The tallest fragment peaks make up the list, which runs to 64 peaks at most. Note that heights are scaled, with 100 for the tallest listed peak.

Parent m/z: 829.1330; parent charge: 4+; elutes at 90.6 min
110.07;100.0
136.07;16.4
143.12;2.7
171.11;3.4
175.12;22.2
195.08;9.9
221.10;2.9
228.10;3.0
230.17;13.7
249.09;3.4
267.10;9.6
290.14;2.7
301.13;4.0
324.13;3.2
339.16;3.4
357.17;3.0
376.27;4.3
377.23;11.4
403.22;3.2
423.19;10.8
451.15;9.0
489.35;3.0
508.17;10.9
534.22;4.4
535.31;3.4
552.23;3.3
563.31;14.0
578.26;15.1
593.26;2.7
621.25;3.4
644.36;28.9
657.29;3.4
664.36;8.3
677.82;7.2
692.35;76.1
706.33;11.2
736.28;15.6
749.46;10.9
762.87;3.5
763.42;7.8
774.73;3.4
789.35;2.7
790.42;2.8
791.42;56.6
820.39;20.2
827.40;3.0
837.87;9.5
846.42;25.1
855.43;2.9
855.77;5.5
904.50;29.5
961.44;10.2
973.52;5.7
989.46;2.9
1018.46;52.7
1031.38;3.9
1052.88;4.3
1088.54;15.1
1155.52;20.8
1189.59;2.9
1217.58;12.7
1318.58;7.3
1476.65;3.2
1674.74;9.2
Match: [TMT6plex]-FWEVIS[Dehydrated]DEHGIDPTGTYHGDSDLQLDR (confidence 0.65); else [TMT6plex]-FWEVISD[Dehydrated]EHGIDPTGTYHGDSDLQLDR (confidence 0.20)
Protein: Tubulin beta-5 chain (Tubb5, P99024)
Residues: 20-46
Taxon: Mus musculus
Neutral mass: 3312.503 Da
Peaks accounted for (best match): [(110.07, "Imm-H"), (692.35, "b3"), (791.42, "b4"), (1018.46, "y9"), (904.50, "b5"), (644.36, "y5"), (846.42, "y7"), (175.12, "y1"), (1155.52, "y10"), (820.39, "b12++"), (136.07, "Imm-Y"), (578.26, "y10++"), (1088.54, "b7"), (563.31, "b2"), (230.17, "whole tag"), (1217.58, "b8"), (377.23, "b1"), (706.33, "b10++"), (423.19, "internal HGID"), (961.44, "y8"), (195.08, "internal HG"), (267.10, "internal EH"), (837.87, "y15++"), (1674.74, "y15"), (451.15, "internal S[Dehydrated]DEH"), (664.36, "a3"), (763.42, "a4"), (1318.58, "y11"), (677.82, "b9++"), (973.52, "b6"), (301.13, "internal YH"), (762.87, "b11++"), (657.29, "internal PTGTYH"), (249.09, "internal EH-H2O"), (171.11, "internal GI"), (535.31, "a2"), (1476.65, "y13"), (403.22, "y3"), (324.13, "internal EHG"), (357.17, "internal DLQ"), (989.46, "b16-H2O++"), (1189.59, "a8"), (789.35, "y14++"), (143.12, "internal GI-CO"), (290.14, "y2")]

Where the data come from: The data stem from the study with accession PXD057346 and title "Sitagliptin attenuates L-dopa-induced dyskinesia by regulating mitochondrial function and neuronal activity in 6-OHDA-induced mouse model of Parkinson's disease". Sample origin: Mus musculus. Sample conditions: run type: fraction series; material: striatum; mixed conditions: vehicle + L-dopa and sitagliptin + L-dopa; fraction: fraction 05. Digest: trypsin. Which instrument and fragmentation? Orbitrap Exploris 240 and HCD.